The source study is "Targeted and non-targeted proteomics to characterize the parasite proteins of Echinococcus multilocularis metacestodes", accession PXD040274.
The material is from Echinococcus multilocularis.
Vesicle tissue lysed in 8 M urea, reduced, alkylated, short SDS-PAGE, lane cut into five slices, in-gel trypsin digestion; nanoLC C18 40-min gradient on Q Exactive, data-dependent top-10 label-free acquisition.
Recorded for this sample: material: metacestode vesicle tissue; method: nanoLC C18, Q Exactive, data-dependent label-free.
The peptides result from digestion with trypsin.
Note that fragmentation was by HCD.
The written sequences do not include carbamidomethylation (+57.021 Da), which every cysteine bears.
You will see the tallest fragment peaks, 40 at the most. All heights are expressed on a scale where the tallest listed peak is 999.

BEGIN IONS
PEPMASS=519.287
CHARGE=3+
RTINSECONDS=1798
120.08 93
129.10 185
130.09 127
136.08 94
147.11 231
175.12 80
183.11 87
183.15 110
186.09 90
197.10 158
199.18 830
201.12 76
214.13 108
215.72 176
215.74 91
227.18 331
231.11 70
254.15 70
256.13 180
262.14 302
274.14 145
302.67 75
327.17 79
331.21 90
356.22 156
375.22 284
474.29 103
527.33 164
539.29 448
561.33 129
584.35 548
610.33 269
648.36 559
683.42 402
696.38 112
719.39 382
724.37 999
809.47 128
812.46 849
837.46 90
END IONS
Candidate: GRPLDANLASSVLDK
Chance of being right: 0.99
Mods: none; Monoisotopic mass: 1554.8366 Da; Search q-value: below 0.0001; Organism: Echinococcus multilocularis; Order not fixed by the main ion series: G1-R2, P3-D5
Ions assigned: 129.10 is y1-H2O, 130.09 is y1-NH3, 147.11 is y1, 186.09 is AN internal, 197.10 is b2-NH3, 214.13 is b2, 256.13 is SSV-H2O internal, 262.14 is y2, 274.14 is SSV internal, 375.22 is y3, 474.29 is y4, 539.29 is b5, 561.33 is y5, 610.33 is b6, 648.36 is y6, 696.38 is a7, 719.39 is y7, 724.37 is b7, 809.47 is a8, 837.46 is b8